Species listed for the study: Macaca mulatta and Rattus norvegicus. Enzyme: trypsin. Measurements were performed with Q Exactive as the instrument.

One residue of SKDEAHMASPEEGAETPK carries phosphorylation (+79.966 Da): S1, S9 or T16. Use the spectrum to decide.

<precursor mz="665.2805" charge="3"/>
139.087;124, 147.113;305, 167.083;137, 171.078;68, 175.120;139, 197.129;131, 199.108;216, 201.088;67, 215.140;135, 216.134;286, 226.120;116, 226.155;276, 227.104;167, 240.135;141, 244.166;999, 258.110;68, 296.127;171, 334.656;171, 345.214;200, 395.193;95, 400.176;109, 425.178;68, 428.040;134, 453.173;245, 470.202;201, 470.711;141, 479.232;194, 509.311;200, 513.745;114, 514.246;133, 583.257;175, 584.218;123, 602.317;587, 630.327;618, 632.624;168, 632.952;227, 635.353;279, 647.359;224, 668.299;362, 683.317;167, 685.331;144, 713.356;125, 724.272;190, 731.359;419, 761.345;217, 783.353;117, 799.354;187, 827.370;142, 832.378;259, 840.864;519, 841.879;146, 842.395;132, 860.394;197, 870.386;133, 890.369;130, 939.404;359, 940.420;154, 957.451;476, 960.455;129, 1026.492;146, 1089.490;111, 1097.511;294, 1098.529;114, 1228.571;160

The site of modification is S9; the peptide is SKDEAHMAS[+79.9663]PEEGAETPK. A modification at S9 accounts for y6+ at 602.317, y7+ at 731.359 and y9+ at 957.451, whereas one at T16 does not. Localization to S9 is in line with b2+ at 216.134, b6+ at 668.299 and b7+ at 799.354; localization to S1 is not.

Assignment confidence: firm, 99%
What each peak is: y1+ 147.113; b2-NH3+ 199.108; int EA 201.088; b2+ 216.134; y2-H2O+ 226.155; int PE 227.104; y2+ 244.166; int EGA 258.110; b6++ 334.656; y3+ 345.214; b7++ 400.176; int DEAH 453.173; b9-H3PO4++ 470.202; y9-NH3++ 470.711; y9++ 479.232; y10-H3PO4++ 513.745; y10-H3PO4++ 13C 514.246; b11-H3PO4++ 583.257; y6+ 602.317; parent-H3PO4+++ 632.624; b6+ 668.299; y13-H3PO4++ 683.317; y7-H2O+ 713.356; y7+ 731.359; y15-H3PO4++ 783.353; b7+ 799.354; y16-H3PO4++ 840.864; y8-H2O+ 842.395; y8+ 860.394; b8+ 870.386; b9-H3PO4+ 939.404; y9-NH3+ 940.420; y9+ 957.451; y10-H3PO4+ 1026.492; y11-H3PO4+ 1097.511; y12-H3PO4+ 1228.571